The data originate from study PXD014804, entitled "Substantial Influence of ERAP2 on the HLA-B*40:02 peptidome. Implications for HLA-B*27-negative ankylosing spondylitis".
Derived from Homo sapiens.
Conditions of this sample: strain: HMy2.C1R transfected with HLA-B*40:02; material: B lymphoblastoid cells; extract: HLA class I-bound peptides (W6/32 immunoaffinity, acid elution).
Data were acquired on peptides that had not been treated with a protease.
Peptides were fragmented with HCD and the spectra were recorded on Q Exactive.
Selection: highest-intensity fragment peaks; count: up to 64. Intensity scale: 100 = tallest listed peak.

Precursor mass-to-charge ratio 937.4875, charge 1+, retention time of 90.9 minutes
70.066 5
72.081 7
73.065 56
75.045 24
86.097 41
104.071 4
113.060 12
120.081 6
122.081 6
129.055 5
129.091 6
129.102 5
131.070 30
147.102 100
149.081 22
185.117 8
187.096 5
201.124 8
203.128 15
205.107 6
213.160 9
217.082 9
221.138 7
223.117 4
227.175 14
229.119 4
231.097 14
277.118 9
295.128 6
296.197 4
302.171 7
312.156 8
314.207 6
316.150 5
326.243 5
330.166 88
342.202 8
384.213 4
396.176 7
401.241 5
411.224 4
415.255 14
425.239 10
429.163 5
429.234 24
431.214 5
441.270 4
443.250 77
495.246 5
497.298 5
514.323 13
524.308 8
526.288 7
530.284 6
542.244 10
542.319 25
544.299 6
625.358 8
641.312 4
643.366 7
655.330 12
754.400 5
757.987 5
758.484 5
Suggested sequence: TDILVTEF (prob. 95%); or ITDLVTEF (prob. 5%)
Different peptides fit this precursor.
Calculated monoisotopic mass: 936.4804 Da; Precursor mass error: -0.2 ppm; Share of listed intensity explained: 44%; Backbone bonds with an ion: 5 of 7; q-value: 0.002; Protein match: Voltage-dependent P/Q-type calcium channel subunit alpha-1A (CACNA1A, O00555); Protein positions: 1642-1649; Protein's organism: Homo sapiens; Neutral mass: 936.480 Da; Stretches of unproven order: T1-D2, E7-F8
Fragment matches for the leading candidate: 72.081 (imm V) | 86.097 (imm L/I) | 120.081 (imm F) | 217.082 (b2) | 277.118 (y2-H2O) | 295.128 (y2) | 296.197 (LVT-H2O internal) | 302.171 (a3) | 314.207 (LVT internal) | 326.243 (ILV internal) | 330.166 (b3) | 342.202 (DIL internal) | 396.176 (y3) | 415.255 (a4) | 425.239 (b4-H2O) | 441.270 (DILV internal) | 443.250 (b4) | 495.246 (y4) | 514.323 (a5) | 524.308 (b5-H2O) | 542.319 (b5) | 625.358 (b6-H2O) | 643.366 (b6) | 754.400 (b7-H2O)